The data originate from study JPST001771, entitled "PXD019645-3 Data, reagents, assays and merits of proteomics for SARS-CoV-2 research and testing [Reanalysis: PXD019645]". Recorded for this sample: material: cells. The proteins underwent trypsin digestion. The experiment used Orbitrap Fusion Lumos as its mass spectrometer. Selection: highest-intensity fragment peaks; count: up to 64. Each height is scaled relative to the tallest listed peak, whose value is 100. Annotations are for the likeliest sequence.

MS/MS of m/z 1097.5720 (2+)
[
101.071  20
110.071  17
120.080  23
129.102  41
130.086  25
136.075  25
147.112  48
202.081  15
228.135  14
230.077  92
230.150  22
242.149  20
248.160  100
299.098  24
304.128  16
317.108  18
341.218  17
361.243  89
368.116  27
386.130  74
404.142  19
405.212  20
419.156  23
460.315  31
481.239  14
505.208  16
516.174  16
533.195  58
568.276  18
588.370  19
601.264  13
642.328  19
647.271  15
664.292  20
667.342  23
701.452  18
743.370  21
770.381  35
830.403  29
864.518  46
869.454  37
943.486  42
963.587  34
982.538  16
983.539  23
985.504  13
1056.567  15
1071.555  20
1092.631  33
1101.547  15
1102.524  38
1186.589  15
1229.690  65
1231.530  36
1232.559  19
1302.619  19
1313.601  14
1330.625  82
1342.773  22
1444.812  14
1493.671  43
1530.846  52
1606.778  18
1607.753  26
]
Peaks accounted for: 147.112 -> y1 +K, 248.160 -> y2 +T, 361.243 -> y3 +L, 460.315 -> y4 +V, 588.370 -> y5 +Q, 701.452 -> y6 +L, 864.518 -> y7 +Y, 963.587 -> y8 +V, 1092.631 -> y9 +E, 1229.690 -> y10 +H, 1342.773 -> y11 +L, 1530.846 -> y13 +ST, 230.077 -> b2 +ND, 317.108 -> b3 +S, 404.142 -> b4 +S, 664.292 -> b6 +FL, 1102.524 -> b10, 1330.625 -> b12 +EV, 1493.671 -> b13 +Y, 1606.778 -> b14 +L, 129.102 -> y1-H2O, 130.086 -> y1-NH3, 230.150 -> y2-H2O, 299.098 -> b3-H2O, 386.130 -> b4-H2O, 533.195 -> b5-H2O, 647.271 -> b6-NH3, 1313.601 -> b12-NH3, 202.081 -> a2, 228.135 -> int. QV, 242.149 -> int. LQ, 341.218 -> int. LQV, 405.212 -> int. YLQ, 481.239 -> int. TLHE, 101.071 -> Imm-Q, 110.071 -> Imm-H, 120.080 -> Imm-F, 136.075 -> Imm-Y
Sequences that fit: {"NDSSFLSTLHEVYLQVLTK": "99%"}
Calculated mass: 2193.1317 Da; Precursor error: -1.0 ppm; Precursor neutral mass: 2193.129 Da; Stretches of unproven order: N1-D2, F5-L6, S7-T8